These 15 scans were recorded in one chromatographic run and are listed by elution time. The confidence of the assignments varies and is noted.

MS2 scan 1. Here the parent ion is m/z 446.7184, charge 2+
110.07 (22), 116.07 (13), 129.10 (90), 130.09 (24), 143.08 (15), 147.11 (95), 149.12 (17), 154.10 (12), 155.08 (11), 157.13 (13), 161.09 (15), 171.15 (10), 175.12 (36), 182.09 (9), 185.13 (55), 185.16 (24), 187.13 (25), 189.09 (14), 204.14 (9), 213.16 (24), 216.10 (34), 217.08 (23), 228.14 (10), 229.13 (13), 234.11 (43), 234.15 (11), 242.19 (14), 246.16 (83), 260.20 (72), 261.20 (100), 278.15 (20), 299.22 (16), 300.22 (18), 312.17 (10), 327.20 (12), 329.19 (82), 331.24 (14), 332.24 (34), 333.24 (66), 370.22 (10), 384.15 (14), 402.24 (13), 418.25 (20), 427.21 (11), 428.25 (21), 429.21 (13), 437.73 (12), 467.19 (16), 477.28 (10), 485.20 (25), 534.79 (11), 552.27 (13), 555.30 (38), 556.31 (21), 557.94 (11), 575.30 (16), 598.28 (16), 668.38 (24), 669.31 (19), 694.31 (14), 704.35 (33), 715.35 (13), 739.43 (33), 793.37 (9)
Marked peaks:
* 129.10 = y1-H2O+
* 130.09 = y1-NH3+
* 147.11 = y1+
* 161.09 = a2+
* 189.09 = b2+
* 242.19 = y2-H2O+
* 260.20 = y2+
* 331.24 = y3+
* 428.25 = y4-H2O+
* 575.30 = y5+
* 704.35 = y6+
Top candidate: STEEDALK
Est. probability: 75%

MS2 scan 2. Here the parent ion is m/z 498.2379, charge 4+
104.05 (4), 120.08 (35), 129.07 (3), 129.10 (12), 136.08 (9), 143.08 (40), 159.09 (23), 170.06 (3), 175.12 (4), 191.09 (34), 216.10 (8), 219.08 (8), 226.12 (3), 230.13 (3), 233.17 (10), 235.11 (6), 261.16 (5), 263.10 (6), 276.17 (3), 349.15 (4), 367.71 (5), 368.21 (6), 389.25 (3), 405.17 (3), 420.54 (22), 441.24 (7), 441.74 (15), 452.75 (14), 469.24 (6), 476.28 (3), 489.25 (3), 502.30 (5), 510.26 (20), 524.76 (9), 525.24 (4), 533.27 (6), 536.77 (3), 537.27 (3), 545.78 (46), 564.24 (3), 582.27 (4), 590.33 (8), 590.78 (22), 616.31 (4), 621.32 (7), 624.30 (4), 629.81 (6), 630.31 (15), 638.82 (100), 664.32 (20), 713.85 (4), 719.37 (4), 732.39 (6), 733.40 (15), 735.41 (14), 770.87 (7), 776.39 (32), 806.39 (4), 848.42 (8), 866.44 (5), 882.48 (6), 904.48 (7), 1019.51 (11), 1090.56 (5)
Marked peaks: -
Top candidate: no peptide assigned
A peptide near this m/z would explain some peaks: SMWADKGENSLTR, 3+, precursor 498.91. Ions: y1+ 175.12, b2+ 219.08, y2+ 276.17, y3+ 389.25, y4+ 476.28, y5+ 590.33, y6+ 719.37, y7+ 776.39, y8+ 904.48, y9+ 1019.51

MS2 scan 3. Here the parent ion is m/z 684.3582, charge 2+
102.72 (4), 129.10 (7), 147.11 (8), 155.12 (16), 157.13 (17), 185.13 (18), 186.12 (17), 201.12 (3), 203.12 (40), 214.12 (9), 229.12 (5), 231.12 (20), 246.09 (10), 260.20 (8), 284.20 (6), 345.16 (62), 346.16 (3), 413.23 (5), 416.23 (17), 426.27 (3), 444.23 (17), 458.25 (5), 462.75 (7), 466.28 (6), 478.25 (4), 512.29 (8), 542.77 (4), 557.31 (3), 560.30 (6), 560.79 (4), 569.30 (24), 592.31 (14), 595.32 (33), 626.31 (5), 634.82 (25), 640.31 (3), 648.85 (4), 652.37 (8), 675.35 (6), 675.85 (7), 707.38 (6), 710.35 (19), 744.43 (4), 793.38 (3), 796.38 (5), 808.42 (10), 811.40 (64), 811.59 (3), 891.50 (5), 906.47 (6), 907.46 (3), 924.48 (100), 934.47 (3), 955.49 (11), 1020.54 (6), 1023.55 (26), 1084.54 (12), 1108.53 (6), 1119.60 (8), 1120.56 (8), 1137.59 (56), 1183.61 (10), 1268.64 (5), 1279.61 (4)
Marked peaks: -
Top candidate: no confident match
A peptide near this m/z would explain some peaks: AIVEFTGKM[+15.9949]DLK, 2+, precursor 684.37. Ions: y1+ 147.11, b2+ 185.13, y2+ 260.20, b3+ 284.20, b5+ 560.30, y6+ 707.38, y7+ 808.42, y8+ 955.49, y9+ 1084.54, b10+ 1108.53, y10+ 1183.61

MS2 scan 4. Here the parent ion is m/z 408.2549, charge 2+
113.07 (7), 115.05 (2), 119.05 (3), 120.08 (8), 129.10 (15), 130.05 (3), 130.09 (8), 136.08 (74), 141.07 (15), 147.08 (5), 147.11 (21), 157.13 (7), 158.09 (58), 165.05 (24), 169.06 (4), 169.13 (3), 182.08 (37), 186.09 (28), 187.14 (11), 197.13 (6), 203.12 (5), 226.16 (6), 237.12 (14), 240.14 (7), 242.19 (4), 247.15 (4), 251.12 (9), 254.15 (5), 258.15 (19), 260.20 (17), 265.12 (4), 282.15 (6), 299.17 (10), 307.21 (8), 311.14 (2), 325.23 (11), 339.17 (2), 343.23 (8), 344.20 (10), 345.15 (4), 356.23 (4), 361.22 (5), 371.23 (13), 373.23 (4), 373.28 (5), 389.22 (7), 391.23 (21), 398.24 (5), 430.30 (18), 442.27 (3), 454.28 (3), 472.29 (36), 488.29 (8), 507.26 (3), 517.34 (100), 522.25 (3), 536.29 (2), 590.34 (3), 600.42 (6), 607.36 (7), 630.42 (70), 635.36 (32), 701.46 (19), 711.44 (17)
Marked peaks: -
Top candidate: unidentified

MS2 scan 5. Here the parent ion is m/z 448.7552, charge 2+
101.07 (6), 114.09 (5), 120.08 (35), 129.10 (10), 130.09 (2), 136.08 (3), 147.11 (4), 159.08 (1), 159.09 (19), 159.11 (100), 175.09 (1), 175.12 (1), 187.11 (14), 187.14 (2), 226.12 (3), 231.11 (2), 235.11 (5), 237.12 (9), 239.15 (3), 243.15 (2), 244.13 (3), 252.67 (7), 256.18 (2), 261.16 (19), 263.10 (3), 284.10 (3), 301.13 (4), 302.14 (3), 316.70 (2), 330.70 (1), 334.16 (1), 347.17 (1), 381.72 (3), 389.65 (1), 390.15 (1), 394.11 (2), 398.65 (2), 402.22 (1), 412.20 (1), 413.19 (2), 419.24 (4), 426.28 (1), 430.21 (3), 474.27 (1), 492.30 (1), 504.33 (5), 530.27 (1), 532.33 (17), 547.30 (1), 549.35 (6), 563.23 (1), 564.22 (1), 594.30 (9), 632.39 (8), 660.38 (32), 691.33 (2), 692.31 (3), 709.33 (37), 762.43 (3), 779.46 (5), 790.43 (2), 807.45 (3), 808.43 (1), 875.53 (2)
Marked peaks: -
Top candidate: not identified

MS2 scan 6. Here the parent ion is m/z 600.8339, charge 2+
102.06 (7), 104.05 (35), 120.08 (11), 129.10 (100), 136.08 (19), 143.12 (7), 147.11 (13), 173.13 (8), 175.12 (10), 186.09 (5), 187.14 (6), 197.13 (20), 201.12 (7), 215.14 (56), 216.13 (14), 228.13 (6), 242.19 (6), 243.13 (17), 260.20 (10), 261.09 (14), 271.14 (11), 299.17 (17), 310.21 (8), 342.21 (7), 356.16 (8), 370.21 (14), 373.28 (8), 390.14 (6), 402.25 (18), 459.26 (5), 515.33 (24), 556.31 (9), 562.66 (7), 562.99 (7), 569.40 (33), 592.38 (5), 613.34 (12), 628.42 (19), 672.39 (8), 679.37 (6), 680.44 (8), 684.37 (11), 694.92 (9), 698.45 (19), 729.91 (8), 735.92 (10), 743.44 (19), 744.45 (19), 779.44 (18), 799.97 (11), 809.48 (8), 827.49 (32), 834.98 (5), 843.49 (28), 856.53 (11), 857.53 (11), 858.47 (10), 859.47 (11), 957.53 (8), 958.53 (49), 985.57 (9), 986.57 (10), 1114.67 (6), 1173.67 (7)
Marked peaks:
* 102.06 = a1+
* 104.05 = imm M
* 129.10 = y1-H2O+
* 147.11 = y1+
* 215.14 = a2+
* 243.13 = b2+
* 260.20 = y2+
* 310.21 = int PVI
* 356.16 = b3-H2O+
* 373.28 = y3+
* 390.14 = int MEE
* 569.40 = y5+
* 680.44 = y6-H2O+
* 698.45 = y6+
* 809.48 = y7-H2O+
* 827.49 = y7+
* 958.53 = y8+
Top candidate: EIMEEPVILK
Est. probability: 99%
Another precursor seems to contribute: IKVDGLSKVDDLNLIR, 3+, precursor 600.02. Ions: y1+ 175.12, b2+ 242.19, y4+ 515.33, y5+ 628.42, y6+ 743.44, y7+ 858.47, y8+ 957.53

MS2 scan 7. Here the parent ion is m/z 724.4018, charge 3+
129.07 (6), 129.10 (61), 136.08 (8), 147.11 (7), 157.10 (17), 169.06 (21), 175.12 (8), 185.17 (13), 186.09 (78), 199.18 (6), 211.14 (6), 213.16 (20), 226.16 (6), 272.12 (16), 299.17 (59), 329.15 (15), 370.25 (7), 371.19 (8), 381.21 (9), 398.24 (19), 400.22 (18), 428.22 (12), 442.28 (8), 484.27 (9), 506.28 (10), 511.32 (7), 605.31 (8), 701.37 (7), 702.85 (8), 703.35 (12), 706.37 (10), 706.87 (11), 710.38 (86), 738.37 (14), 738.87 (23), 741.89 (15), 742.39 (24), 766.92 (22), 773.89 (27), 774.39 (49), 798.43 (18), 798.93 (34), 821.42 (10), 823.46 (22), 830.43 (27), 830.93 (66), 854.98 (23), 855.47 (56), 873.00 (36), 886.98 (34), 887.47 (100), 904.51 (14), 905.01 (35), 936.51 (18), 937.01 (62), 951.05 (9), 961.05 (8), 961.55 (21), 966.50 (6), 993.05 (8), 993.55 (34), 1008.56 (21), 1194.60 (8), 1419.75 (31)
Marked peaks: -
Top candidate: no confident match

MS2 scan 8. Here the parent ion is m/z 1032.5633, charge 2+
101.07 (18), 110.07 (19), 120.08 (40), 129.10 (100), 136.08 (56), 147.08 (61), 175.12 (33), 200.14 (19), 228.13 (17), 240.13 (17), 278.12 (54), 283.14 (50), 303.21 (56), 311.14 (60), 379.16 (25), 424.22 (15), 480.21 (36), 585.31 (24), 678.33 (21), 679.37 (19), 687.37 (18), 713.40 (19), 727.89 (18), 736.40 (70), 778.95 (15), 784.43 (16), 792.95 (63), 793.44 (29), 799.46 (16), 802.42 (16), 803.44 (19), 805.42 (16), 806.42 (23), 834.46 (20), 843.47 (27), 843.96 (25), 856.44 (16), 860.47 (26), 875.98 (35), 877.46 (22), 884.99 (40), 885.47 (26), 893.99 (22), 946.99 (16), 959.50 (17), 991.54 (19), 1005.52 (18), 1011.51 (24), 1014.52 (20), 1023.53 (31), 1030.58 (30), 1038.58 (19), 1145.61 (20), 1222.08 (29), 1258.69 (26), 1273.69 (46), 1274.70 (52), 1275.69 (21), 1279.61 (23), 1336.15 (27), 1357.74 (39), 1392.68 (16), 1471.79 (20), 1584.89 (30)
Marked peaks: -
Top candidate: unidentified

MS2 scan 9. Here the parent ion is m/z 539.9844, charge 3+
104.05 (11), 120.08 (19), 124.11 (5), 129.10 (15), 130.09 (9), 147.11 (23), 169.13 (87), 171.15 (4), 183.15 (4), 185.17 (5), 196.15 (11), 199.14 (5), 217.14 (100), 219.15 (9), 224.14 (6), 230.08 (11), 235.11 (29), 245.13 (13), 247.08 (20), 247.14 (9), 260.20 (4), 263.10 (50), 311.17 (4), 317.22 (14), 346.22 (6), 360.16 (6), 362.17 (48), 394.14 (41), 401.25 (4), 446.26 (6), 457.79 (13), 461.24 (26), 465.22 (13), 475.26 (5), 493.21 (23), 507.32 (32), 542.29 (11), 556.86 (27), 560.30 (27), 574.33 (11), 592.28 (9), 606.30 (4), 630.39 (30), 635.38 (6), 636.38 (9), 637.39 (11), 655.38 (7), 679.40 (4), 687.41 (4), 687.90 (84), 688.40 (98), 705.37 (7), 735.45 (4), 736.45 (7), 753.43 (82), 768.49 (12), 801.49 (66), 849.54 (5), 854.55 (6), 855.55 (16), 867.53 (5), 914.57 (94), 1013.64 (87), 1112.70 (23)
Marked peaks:
* 120.08 = imm F
* 129.10 = y1-H2O+
* 130.09 = y1-NH3+
* 147.11 = y1+
* 185.17 = a2+
* 317.22 = y2+
* 401.25 = y6++
* 446.26 = y3+
* 542.29 = y4-H2O+
* 560.30 = y4+
* 688.40 = b6+
* 801.49 = y6+
Top candidate: LVKEAFELKNEK[+42.0106]K
Est. probability: 85%

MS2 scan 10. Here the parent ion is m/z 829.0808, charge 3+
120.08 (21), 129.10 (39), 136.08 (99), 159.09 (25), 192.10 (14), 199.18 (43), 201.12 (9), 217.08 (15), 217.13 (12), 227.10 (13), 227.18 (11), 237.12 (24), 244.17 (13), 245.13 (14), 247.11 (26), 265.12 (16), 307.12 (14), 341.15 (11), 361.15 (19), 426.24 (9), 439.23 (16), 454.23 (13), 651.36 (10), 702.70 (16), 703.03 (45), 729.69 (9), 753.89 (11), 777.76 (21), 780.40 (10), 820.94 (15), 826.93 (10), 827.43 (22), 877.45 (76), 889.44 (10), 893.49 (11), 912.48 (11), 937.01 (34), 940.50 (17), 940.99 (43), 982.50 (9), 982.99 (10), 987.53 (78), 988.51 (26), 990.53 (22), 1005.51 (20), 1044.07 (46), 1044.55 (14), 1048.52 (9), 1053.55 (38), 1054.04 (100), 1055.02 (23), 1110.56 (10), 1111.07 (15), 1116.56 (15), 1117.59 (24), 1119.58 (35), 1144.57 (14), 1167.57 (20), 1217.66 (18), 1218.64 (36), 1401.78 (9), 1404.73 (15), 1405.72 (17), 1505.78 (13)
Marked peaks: -
Top candidate: unidentified
A peptide near this m/z would explain some peaks: YTNPEGGLFTWVELPEKYNAR, 3+, precursor 828.75. Ions: b2+ 265.12, y5+ 651.36, y6+ 780.40, y7+ 877.45, y8+ 990.53, y9+ 1119.58, y10+ 1218.64, y11+ 1404.73, y12+ 1505.78

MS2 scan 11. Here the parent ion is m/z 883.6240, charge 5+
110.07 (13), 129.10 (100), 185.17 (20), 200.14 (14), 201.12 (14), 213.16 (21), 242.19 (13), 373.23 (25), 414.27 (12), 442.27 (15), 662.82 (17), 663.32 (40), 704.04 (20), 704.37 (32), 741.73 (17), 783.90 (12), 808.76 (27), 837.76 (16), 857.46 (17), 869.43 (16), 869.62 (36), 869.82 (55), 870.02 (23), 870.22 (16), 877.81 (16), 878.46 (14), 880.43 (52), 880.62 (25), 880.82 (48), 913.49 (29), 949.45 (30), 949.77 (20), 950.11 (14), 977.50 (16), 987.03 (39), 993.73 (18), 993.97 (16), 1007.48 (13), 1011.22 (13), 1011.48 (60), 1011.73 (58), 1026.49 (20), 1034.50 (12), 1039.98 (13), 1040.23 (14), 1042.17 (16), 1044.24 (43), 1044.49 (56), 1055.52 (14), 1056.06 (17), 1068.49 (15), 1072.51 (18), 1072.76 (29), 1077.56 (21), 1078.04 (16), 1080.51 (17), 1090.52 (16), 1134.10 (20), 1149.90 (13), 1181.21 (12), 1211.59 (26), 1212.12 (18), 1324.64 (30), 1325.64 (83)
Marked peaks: -
Top candidate: no confident match

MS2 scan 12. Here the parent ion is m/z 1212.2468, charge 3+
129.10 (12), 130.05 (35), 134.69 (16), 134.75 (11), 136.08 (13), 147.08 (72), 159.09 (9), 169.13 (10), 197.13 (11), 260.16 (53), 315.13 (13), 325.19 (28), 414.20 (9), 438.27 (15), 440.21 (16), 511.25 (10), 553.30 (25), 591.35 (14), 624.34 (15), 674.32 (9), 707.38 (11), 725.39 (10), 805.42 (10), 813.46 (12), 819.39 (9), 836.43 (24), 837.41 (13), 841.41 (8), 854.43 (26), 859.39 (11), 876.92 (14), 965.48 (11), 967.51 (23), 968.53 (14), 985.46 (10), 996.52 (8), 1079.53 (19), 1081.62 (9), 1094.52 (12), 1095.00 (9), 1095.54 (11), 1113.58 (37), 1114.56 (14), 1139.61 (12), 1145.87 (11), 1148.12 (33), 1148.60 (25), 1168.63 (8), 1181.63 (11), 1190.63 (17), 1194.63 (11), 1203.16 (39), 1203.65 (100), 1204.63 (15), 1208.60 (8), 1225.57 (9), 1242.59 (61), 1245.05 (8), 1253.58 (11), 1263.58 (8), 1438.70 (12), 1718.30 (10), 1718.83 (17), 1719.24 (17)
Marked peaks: -
Top candidate: not identified

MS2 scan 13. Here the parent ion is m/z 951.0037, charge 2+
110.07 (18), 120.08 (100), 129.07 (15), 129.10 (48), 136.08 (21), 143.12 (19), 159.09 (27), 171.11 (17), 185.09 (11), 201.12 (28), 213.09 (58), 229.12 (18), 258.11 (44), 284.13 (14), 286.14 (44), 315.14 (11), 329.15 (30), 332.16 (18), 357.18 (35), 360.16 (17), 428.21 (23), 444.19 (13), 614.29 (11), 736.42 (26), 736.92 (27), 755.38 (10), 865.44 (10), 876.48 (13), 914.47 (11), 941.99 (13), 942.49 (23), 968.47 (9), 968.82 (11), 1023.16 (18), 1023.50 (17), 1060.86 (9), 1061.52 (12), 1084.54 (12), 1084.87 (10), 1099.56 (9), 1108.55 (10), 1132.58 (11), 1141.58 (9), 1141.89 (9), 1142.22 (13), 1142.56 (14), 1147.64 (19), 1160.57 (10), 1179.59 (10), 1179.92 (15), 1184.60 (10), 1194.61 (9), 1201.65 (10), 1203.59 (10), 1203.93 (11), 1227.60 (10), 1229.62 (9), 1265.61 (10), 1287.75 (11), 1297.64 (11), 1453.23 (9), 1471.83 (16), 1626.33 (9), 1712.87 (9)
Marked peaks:
* 129.10 = y1-H2O+
* 201.12 = a2+
* 229.12 = b2+
* 736.42 = y15++
* 736.92 = y15++ iso1
* 876.48 = y8+
* 941.99 = precursor-H2O++
* 942.49 = precursor-NH3++
* 1147.64 = y11+
* 1471.83 = y15+
Top candidate: DISNPGGLGTLGMLLEVSK
Est. probability: 45%

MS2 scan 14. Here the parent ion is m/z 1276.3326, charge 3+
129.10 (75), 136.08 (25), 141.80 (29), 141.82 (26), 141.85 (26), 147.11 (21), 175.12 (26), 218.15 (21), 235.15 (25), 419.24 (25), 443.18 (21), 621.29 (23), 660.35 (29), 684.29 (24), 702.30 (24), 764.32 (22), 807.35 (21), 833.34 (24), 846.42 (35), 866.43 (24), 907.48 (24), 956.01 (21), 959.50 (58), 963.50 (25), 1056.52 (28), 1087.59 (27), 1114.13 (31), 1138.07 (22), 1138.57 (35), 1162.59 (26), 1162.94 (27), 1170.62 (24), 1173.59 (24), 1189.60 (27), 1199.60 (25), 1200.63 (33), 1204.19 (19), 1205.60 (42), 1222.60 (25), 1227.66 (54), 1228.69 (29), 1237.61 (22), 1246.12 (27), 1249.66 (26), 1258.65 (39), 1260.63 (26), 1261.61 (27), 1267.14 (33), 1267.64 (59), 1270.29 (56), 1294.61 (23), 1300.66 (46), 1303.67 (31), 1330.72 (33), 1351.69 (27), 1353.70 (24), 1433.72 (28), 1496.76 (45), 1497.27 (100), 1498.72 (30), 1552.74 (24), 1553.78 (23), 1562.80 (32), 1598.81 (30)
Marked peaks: -
Top candidate: none found

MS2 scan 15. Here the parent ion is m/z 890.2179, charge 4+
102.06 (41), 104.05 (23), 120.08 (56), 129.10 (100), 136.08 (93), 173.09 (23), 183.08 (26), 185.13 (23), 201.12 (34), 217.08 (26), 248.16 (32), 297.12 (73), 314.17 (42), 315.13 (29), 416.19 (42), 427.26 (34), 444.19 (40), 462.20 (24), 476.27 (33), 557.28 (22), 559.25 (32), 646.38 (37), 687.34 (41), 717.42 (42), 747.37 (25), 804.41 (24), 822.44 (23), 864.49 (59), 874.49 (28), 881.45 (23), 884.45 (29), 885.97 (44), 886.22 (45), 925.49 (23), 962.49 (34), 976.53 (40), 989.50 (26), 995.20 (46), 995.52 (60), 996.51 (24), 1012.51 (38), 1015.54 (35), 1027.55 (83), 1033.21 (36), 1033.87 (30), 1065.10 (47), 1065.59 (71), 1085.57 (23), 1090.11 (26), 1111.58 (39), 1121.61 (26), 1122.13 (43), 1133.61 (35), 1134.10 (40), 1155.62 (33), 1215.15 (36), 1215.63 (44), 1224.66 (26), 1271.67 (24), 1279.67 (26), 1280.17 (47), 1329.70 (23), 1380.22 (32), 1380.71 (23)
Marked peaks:
* 102.06 = a1+
* 120.08 = imm F
* 129.10 = y1-H2O+
* 136.08 = imm Y
* 173.09 = a2+
* 183.08 = b2-H2O+
* 248.16 = y2+
* 297.12 = b3-H2O+
* 315.13 = b3+
* 444.19 = b4-H2O+
* 462.20 = b4+
* 476.27 = y4+
* 557.28 = b5-H2O+
* 646.38 = y6+
* 717.42 = y7+
* 864.49 = y8+
* 1027.55 = y9+
* 1155.62 = y10+
Top candidate: EANFIVSEEIEKTELKNELWQYFAAVLDTK
Est. probability: 90%

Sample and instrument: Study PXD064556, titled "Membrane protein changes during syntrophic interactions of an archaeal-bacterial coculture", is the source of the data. Species in the dataset: Nitratidesulfovibrio vulgaris str. Hildenborough and Methanococcus maripaludis S2. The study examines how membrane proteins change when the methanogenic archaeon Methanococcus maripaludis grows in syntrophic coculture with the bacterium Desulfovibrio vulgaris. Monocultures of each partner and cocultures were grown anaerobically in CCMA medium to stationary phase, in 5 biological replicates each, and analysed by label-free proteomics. Sample details: treatment: monoculture; material: whole cells; medium: CCMA medium, anaerobic, 37 °C; time: stationary phase. Proteins were cut into peptides with trypsin. Tandem mass spectra were obtained on Orbitrap Exploris 480 by means of HCD fragmentation.